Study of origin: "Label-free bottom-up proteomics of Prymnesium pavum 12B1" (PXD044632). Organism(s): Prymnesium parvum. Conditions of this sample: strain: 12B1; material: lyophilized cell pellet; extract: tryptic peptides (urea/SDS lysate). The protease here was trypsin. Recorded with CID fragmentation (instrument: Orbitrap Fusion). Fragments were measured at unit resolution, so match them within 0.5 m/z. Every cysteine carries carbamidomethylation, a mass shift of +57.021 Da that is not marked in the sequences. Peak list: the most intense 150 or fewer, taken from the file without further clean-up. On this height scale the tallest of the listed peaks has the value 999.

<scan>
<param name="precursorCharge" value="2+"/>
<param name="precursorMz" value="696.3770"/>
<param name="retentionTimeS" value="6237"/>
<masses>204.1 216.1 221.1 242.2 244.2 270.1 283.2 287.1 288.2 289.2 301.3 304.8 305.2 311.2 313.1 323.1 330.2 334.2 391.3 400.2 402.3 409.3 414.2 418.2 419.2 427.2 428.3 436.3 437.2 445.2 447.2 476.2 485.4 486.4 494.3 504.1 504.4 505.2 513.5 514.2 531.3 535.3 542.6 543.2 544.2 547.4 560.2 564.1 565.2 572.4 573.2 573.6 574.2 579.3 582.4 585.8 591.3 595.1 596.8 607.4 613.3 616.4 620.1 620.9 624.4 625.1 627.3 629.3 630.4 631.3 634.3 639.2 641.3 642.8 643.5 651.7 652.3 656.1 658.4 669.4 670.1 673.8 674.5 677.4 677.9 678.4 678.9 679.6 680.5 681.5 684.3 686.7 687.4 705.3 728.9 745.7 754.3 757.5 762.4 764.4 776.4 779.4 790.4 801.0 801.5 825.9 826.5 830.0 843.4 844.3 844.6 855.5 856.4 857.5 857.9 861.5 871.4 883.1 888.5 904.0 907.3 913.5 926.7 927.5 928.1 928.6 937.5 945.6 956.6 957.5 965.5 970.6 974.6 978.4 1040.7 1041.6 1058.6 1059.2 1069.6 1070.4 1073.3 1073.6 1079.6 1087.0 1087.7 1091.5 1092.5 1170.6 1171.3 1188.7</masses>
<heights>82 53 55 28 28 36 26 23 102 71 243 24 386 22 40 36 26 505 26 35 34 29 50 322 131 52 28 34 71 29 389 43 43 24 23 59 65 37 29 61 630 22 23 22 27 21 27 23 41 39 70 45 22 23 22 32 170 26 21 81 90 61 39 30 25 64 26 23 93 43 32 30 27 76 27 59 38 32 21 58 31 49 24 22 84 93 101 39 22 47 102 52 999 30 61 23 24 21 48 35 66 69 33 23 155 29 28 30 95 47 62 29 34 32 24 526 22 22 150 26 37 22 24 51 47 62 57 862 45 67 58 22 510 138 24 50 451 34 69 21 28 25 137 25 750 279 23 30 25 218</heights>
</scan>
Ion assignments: y2 at 204.1 | b2 at 221.1 | y3-H2O at 287.1 | y3-NH3 at 288.2 | y3 at 305.2 | b3 at 334.2 | y4-H2O at 400.2 | y4 at 418.2 | b4 at 447.2 | b5 at 504.4 | y5 at 531.3 | b6 at 591.3 | y6-NH3 at 613.3 | y6 at 630.4 | y6+i at 631.3 | y7-H2O at 669.4 | b8 at 762.4 | y8 at 801.5 | b9-H2O at 843.4 | b9-H2O+i at 844.3 | b9 at 861.5 | y9 at 888.5 | y10-H2O at 927.5 | y10 at 945.6 | b10-NH3 at 957.5 | b10 at 974.6 | y11-NH3 at 1041.6 | y11 at 1058.6 | b11-H2O at 1069.6 | b11 at 1087.7 | b12 at 1188.7
Best hit: GYILGSNGVLLTNA
Conf.: firm, 99%
Mods: none
Explained intensity: 53%
Cleavages seen: 10 of 13
Protein match: Photosynthesis system II assembly factor Ycf48/Hcf136-like domain-containing protein (AB1Y20_020750, A0AB34K0B2)
Position in protein: 377-390
Order not shown by the fragments: G1-Y2, N7-G8, N13-A14